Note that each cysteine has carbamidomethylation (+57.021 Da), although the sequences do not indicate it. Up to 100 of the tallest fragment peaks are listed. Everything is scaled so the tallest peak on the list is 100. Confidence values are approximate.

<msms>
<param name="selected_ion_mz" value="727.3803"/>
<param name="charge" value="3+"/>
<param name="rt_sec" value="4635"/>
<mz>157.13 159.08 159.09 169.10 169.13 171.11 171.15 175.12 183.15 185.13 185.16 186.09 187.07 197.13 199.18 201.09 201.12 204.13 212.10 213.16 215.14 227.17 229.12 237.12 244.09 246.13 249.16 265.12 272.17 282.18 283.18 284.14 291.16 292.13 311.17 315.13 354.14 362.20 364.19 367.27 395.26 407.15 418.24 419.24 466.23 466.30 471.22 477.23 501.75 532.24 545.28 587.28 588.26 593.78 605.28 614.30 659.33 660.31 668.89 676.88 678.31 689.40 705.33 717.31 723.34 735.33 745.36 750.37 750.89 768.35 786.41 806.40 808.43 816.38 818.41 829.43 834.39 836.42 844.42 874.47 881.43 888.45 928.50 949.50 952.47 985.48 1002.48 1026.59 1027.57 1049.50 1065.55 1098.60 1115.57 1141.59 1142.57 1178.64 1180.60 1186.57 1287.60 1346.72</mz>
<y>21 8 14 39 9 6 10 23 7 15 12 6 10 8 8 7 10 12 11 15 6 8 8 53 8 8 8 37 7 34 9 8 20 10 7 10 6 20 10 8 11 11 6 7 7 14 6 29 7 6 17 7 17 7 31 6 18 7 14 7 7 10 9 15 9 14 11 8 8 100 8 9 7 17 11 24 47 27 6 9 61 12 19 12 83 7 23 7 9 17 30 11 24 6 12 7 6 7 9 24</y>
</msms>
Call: TYVEGQGVPALIAIYQDASGK
Match confidence: confident, 99%
Chemical formula: C98H154N24O32
Error: +1.4 ppm
Matched intensity: 63%
Cleavages seen: 15 of 20
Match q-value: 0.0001
Observed mass: 2179.119 Da
Order taken from the database: T1-Y2, E4-Q6, P9-A10, G20-K21
Fragment annotation: 204.13 [y(2) +GK] | 291.16 [y(3) +S] | 362.20 [y(4) +A] | 477.23 [y(5) +D] | 605.28 [y(6) +Q] | 768.35 [y(7) +Y] | 881.43 [y(8) +I] | 952.47 [y(9) +A] | 1065.55 [y(10) +I] | 1178.64 [y(11) +L] | 1346.72 [y(13) +PA] | 265.12 [b(2) +TY] | 364.19 [b(3) +V] | 678.31 [b(6) +EGQ] | 735.33 [b(7) +G] | 834.39 [b(8) +V] | 1002.48 [b(10) +PA] | 1115.57 [b(11) +L] | 587.28 [y(6)-H2O] | 588.26 [y(6)-NH3] | 949.50 [y(19)-H2O++] | 532.24 [b(5)-H2O] | 717.31 [b(7)-H2O] | 816.38 [b(8)-H2O] | 237.12 [a(2)] | 806.40 [a(8)] | 157.13 [AL-CO internal] | 159.08 [AS internal] | 169.10 [PA internal] | 169.13 [VP-CO internal] | 185.13 [AL internal] | 186.09 [GQ internal] | 187.07 [EG internal] | 197.13 [VP internal] | 199.18 [LI-CO internal] | 201.12 [VE-CO internal] | 227.17 [LI internal] | 229.12 [VE internal] | 244.09 [QD internal] | 282.18 [PAL internal] | 292.13 [YQ internal] | 315.13 [EGQ internal] | 395.26 [PALI internal] | 407.15 [YQD internal] | 466.30 [PALIA internal]

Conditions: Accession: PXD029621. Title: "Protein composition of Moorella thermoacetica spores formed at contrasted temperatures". The analysed material came from Moorella thermoacetica ATCC 39073. Sample conditions: strain: ATCC 39073; material: spores; treatment: sporulation at 55 °C; medium: meat liver agar; extract: total spore protein extract. The protein sample was treated with trypsin for digestion. For these measurements the instrument was Exactive Plus and fragmentation was done by HCD.